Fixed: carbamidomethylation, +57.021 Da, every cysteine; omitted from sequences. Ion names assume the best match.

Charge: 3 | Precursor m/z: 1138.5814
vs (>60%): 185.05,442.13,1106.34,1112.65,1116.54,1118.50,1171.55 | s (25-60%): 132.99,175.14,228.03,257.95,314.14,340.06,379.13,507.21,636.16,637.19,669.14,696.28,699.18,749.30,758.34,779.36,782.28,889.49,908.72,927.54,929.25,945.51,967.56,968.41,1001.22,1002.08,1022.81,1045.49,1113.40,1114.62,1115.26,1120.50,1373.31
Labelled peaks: 175.14 (y1), 185.05 (b2), 314.14 (b3), 379.13 (y3), 442.13 (b4), 507.21 (y4), 636.16 (y5), 749.30 (y6), 782.28 (b7), 945.51 (b8), 1001.22 (y16^2), 1171.55 (y19^2), 1373.31 (y22^2)
Possible identities:
- LAEQVQLYQLQVEQQLQHTCQVLEQFGR 0.99
Modified residues: only the fixed ones; Calculated mass: 3412.7198 Da; Precursor mass error: +0.8 ppm; Intensity explained: 33%; Observed mass: 3412.722 Da

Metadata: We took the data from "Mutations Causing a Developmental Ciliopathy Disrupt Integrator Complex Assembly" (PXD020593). Species listed for the study: Drosophila melanogaster and Homo sapiens. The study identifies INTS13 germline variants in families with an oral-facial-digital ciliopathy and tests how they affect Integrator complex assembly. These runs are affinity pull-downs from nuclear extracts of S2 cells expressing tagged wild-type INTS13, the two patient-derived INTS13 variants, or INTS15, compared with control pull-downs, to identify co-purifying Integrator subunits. Enzyme used for proteolysis: trypsin. MS/MS acquired on Orbitrap Fusion. MS2 resolution: low (0.5 m/z tolerance).